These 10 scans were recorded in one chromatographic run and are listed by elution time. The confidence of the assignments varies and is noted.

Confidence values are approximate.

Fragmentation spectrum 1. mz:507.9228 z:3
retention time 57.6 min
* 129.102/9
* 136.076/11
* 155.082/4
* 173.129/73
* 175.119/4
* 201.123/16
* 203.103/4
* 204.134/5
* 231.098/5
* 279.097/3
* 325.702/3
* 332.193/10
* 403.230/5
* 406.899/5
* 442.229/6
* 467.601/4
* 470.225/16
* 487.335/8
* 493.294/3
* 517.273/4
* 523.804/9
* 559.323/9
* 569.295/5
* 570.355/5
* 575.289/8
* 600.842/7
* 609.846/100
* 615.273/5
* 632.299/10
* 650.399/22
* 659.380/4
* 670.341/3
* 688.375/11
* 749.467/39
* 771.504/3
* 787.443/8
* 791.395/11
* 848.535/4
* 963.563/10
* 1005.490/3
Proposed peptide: unknown

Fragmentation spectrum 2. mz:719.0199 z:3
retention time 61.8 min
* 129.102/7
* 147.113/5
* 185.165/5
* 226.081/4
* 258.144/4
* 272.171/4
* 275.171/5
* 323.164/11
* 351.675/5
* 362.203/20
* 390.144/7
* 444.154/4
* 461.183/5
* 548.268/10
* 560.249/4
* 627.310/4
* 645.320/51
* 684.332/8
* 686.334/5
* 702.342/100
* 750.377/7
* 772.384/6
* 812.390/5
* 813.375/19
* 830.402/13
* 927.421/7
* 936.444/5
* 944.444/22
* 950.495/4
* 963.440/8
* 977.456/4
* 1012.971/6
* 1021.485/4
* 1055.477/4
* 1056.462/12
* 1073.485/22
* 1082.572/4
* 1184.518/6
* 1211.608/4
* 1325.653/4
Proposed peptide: AKVIAGM(+15.99)NAVE(-18.01)ENQGPGESQK
Confidence in the match: 60%
Ions assigned: 702.342: y7, 645.320: y6, 944.444: y9, 1073.485: y10, 362.203: y3, 813.375: y8-NH3, 830.402: y8, 1056.462: y10-NH3, 323.164: y6 2+, 548.268: y5, 684.332: y7-H2O, 927.421: y9-NH3, 390.144: int AGM(+15.99)N, 129.102: y1-H2O, 1184.518: y11, 351.675: y7 2+, 147.113: y1, 812.390: y8-H2O, 275.171: y2, 1211.608: b12, 1325.653: b13, 1055.477: y10-H2O, 258.144: y2-NH3, 1082.572: b11, 627.310: y6-H2O

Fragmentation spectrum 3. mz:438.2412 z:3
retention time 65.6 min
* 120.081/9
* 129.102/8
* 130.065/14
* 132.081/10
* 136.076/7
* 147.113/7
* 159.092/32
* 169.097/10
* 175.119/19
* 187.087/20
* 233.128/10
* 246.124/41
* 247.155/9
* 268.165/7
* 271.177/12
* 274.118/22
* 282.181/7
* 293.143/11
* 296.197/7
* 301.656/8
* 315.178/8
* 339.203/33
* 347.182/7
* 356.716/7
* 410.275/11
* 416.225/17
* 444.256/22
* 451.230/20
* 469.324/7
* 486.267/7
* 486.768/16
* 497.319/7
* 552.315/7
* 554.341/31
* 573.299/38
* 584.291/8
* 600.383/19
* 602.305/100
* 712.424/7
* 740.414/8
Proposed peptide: LRGGLGWES(-18.01)SLR
Confidence in the match: 20%
Next best: LRGGLGWESS(-18.01)LR, probability 20%
Ions assigned for the leading candidate: 573.299: y5, 159.092: Imm-W, 554.341: b6, 444.256: y4, 175.119: y1, 271.177: y2-NH3, 740.414: b7, 497.319: b5, 712.424: a7, 469.324: a5

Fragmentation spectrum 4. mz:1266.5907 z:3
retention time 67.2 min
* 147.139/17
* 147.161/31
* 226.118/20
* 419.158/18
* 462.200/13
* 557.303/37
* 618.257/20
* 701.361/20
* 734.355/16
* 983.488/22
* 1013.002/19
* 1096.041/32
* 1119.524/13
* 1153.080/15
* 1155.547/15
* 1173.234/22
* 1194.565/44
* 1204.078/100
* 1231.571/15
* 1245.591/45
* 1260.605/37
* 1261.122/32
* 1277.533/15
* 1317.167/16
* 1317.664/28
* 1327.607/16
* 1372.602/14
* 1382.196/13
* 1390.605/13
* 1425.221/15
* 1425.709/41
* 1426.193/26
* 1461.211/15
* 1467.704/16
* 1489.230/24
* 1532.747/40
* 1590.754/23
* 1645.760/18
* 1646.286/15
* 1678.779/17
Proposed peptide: SPSM(+15.99)AQDSGASELLPNGDLEKRSEPQPEEGSPAGGQK at M+1
Confidence in the match: 85%
Protein match: DNA (cytosine-5)-methyltransferase 3A (DNMT3A, Q9Y6K1); Residues the ladder does not order: S1-M4, A5-Q6, G9-A10, S11-E12, N16-E29, G30-S31, P32-K37
Ions assigned: 1204.078: y23 2+, 1532.747: y30 2+, 557.303: y6, 1260.605: y24 2+, 1317.664: y25 2+ 13C, 1489.230: y29 2+, 701.361: y8, 226.118: int PQ, 618.257: b6, 1645.760: y32-NH3 2+, 419.158: b4, 1317.167: y25 2+, 1425.221: y27 2+, 1277.533: b13, 1155.547: y22 2+, 1372.602: b14-H2O, 1390.605: b14

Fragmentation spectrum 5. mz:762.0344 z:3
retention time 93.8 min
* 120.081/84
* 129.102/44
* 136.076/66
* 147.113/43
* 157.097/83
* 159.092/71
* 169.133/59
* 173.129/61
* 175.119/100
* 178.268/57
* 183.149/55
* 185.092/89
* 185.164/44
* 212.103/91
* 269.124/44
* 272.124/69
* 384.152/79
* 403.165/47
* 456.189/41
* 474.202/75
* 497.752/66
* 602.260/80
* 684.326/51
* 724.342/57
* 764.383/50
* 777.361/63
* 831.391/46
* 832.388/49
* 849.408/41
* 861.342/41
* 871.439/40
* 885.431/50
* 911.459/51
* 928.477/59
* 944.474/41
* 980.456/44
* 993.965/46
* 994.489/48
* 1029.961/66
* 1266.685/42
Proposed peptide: SPSMAQDSGASE(-18.01)LLPNGDLEKR
Confidence in the match: 10%
Next best: SPSMAQD(-18.01)SGASELLPNGDLEKR, probability 10%; SPSMAQDS(-18.01)GASELLPNGDLEKR, probability 10%; SPSMAQDSGAS(-18.01)ELLPNGDLEKR, probability 10%
Ions assigned for the leading candidate: 175.119: y1, 185.092: b2, 157.097: a2, 602.260: b6, 384.152: int PNGD, 474.202: b5, 272.124: b3, 928.477: y8, 911.459: y8-NH3, 403.165: b4, 269.124: int PNG, 456.189: b5-H2O, 861.342: b9

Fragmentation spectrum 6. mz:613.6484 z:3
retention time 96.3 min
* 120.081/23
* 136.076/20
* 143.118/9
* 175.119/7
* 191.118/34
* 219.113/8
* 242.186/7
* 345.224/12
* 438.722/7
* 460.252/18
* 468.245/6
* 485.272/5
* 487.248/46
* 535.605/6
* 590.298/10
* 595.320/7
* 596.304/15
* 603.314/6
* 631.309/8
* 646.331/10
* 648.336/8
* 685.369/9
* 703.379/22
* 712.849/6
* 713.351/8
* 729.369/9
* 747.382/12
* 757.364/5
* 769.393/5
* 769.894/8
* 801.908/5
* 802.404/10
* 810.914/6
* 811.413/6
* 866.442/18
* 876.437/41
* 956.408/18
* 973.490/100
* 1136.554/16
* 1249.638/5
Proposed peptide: AFQDKLYPFT(-18.01)WDAVR
Confidence in the match: 85%
Protein match: Maltose/maltodextrin-binding periplasmic protein (malE, P0AEX9); Residues the ladder does not order: A1-F2, Q3-K5, A13-V14
Ions assigned: 973.490: y8, 487.248: y8 2+, 876.437: y7, 191.118: a2, 120.081: Imm-F, 703.379: b6, 136.076: Imm-Y, 866.442: b7, 460.252: y4, 1136.554: y9, 345.224: y3, 646.331: y5, 802.404: y13-NH3 2+, 590.298: b5, 685.369: b6-H2O, 729.369: y6, 219.113: b2, 438.722: y7 2+, 242.186: int KL, 175.119: y1, 811.413: y13 2+ 13C, 810.914: y13 2+, 485.272: int QDKL, 1249.638: y10, 801.908: y13-H2O 2+

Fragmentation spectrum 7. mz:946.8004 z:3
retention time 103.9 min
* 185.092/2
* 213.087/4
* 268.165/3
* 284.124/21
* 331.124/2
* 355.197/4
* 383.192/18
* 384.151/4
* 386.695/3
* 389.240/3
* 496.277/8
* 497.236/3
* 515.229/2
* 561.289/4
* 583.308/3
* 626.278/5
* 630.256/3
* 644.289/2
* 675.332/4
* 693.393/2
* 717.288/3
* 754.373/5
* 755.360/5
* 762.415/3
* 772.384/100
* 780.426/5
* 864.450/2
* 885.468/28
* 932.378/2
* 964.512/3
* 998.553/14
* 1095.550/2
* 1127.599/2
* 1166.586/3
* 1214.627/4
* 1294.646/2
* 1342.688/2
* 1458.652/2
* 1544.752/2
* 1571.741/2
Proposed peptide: DPAVISKS(-18.01)PSMAQDSGASELLPNGDLEK
Confidence in the match: 70%
Next best: DPAVIS(-18.01)KSPSMAQDSGASELLPNGDLEK, probability 10%
Ions assigned for the leading candidate: 772.384: y7, 885.468: y8, 284.124: b3, 383.192: b4, 998.553: y9, 496.277: b5, 755.360: y7-NH3, 626.278: int PNGDLE, 754.373: y7-H2O, 780.426: b8, 1214.627: y11, 561.289: y5, 675.332: y6, 384.151: int PNGD, 213.087: b2, 355.197: a4, 389.240: y3, 497.236: int PNGDL, 630.256: int PSMAQD, 268.165: int PAV, 964.512: b10, 1166.586: b12, 386.695: y7 2+, 583.308: b6, 762.415: b8-H2O, 1095.550: b11, 185.092: a2, 1544.752: y15, 1294.646: b13, 1127.599: y10, 1342.688: y13, 693.393: b7-H2O, 331.124: int QDS, 515.229: int PSMAQ

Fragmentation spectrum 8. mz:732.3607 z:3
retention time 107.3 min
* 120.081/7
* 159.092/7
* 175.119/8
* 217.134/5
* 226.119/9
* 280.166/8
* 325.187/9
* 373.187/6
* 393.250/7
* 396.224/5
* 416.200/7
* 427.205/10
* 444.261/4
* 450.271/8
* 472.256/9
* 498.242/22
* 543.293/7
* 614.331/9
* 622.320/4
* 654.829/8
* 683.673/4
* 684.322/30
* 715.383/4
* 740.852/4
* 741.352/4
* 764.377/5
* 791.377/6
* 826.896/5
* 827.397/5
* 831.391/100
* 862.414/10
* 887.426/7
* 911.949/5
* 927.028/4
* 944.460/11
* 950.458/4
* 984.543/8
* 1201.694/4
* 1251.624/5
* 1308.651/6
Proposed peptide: FPQVAATGDGPD(-18.01)IIFWAHDR
Confidence in the match: 85%
Protein match: Maltose/maltodextrin-binding periplasmic protein (malE, P0AEX9); Residues the ladder does not order: F1-Q3, G8-D9, G10-I14, H18-D19
Ions assigned: 831.391: y6, 684.322: y5, 498.242: y4, 427.205: y3, 862.414: y16 2+, 614.331: b6, 325.187: int PQV, 472.256: b4, 226.119: int PQ, 654.829: y11 2+, 175.119: y1, 416.200: y6 2+, 120.081: Imm-F, 543.293: b5, 887.426: b9, 159.092: Imm-W, 791.377: y14 2+, 1308.651: y11, 373.187: b3, 827.397: y15 2+ 13C, 396.224: int PQVA, 217.134: a2, 911.949: y17 2+, 826.896: y15 2+, 741.352: y13 2+ 13C, 715.383: b7, 740.852: y13 2+, 444.261: a4

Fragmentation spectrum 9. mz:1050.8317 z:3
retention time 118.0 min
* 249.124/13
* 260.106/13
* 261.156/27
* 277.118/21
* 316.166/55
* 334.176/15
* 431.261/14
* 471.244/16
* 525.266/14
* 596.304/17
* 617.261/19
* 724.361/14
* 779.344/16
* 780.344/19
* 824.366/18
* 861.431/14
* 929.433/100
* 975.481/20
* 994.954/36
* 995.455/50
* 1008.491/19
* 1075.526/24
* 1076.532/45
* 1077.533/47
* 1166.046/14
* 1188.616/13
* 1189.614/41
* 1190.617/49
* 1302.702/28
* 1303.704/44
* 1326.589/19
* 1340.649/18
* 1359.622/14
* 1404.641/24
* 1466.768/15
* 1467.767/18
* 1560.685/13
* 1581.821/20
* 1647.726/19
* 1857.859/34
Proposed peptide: FSVVC(+57.02)VEK(+100.02)LMPLSSFC(+57.02)SAFHQATYNK
Confidence in the match: 85%
Protein match: DNA (cytosine-5)-methyltransferase 3A (DNMT3A, Q9Y6K1); Residues the ladder does not order: F1-V3, C5-L9, P11-L12, S14-F15, C16-A18, F19-H20, T23-Y24, N25-K26
Ions assigned: 929.433: y16 2+, 316.166: b3-H2O, 995.455: y17 2+ 13C, 994.954: y17 2+, 1857.859: y16, 261.156: y2, 1326.589: y11, 1008.491: y8, 617.261: int C(+57.02)VEK(+100.02), 1647.726: y14, 824.366: y14 2+, 596.304: y5, 471.244: int EK(+100.02)L, 334.176: b3, 724.361: y6, 1359.622: y22 2+, 525.266: y4, 260.106: int VC(+57.02), 1560.685: y13

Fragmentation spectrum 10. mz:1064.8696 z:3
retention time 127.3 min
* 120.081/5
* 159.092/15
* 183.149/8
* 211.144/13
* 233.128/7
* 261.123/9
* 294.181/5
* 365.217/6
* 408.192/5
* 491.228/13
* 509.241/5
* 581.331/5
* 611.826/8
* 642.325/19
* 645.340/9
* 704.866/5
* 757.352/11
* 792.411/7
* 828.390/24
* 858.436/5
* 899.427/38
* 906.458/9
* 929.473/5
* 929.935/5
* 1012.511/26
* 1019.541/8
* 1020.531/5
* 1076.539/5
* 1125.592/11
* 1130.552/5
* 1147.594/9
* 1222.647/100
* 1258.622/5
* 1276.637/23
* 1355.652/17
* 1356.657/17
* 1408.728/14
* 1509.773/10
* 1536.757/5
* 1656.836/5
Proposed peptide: GK(+57.02)SALMFNLQEPYFTWPLIAADGGYAFK
Confidence in the match: 40%
Next best: (+57.02)-GKSALMFNLQEPYFTWPLIAADGGYAFK, probability 25%; GKSALM(+57.02)FNLQEPYFTWPLIAADGGYAFK, probability 5%
Ions assigned for the leading candidate: 1222.647: y12, 899.427: y9, 1012.511: y10, 828.390: y8, 1276.637: b11, 642.325: y6, 1356.657: b12-NH3, 159.092: Imm-W, 1408.728: y13, 211.144: int PL, 1125.592: y11, 757.352: y7, 1509.773: y14, 261.123: int PY, 1147.594: b10, 906.458: b8, 645.340: b6, 1019.541: b9, 183.149: int PL-CO, 611.826: y12 2+, 792.411: b7, 233.128: int PY-CO, 365.217: y3, 1536.757: b13, 120.081: Imm-F, 408.192: int PYF, 1656.836: y15, 581.331: int PLIAAD, 1258.622: b11-H2O, 704.866: y13 2+, 509.241: int PYFT, 294.181: y2

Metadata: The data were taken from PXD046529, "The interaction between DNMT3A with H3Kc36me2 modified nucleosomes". Sample species: Homo sapiens. Sample details: material: recombinant DNMT3A1 (1-427) in complex with H3Kc36me2 nucleosomes; treatment: EDC/sulfo-NHS cross-linking; extract: gel bands above DNMT3A1 1-427, tryptic digest. Protease for the digest: trypsin. Source instrument: Orbitrap Fusion Lumos.